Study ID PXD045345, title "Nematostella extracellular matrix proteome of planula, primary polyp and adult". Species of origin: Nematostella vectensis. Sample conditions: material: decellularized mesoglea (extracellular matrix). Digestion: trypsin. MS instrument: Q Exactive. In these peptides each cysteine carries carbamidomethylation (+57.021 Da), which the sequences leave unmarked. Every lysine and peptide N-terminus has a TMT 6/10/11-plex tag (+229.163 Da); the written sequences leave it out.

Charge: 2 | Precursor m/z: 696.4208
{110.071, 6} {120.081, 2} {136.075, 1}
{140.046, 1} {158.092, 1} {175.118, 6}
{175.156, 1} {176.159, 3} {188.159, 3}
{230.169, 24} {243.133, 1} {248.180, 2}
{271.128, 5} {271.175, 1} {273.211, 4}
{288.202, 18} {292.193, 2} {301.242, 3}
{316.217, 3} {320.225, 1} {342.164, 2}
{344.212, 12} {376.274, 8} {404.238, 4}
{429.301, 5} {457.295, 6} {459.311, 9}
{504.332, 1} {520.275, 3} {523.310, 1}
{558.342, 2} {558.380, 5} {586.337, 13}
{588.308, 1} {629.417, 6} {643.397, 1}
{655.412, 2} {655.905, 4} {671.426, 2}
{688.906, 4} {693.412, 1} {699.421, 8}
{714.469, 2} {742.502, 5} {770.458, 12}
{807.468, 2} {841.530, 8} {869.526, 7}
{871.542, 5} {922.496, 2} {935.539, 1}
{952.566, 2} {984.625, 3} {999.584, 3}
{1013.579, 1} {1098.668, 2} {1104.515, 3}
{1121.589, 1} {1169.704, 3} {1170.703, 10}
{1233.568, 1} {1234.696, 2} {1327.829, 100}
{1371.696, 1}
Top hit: NIELAVM(+15.99)K (confident, 99%)
Molecular formula: C56[13C]8H112N12[15N]2O17S
Calculated monoisotopic mass: 1390.8260 Da
Share of listed intensity explained: 41%
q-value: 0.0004
Protein: Proteasome subunit alpha type (NEMVEDRAFT_v1g179894, A7RMQ8)
Measured neutral mass: 1390.827 Da
Fragment annotation:
mz,ion
230.169,intact tag
316.217,a(1)
344.212,b(1)
376.274,y(1)
429.301,a(2)
457.295,b(2)
459.311,y(2)-CH4SO
523.310,y(2)
558.342,a(3)
558.380,y(3)-CH4SO
586.337,b(3)
629.417,y(4)-CH4SO
671.426,a(4)
693.412,y(4)
699.421,b(4)
742.502,y(5)-CH4SO
770.458,b(5)
841.530,a(6)
869.526,b(6)
871.542,y(6)-CH4SO
935.539,y(6)
952.566,b(7)-CH4SO
984.625,y(7)-CH4SO